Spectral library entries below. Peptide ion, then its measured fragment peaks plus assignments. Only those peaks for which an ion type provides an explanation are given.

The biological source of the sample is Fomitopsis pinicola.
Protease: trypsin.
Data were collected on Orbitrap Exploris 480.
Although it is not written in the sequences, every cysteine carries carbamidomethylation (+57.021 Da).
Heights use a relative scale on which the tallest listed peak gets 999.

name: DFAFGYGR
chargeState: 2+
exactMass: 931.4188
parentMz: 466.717
mz_array: [120.081, 136.076, 175.119, 235.108, 263.102, 452.227, 599.297, 670.332]
intensity_array: [435, 137, 127, 999, 387, 281, 426, 301]
ann: ["immonium F", "immonium Y", "y1", "a2", "b2", "y4", "y5", "y6"]
Estimated probability: 0.99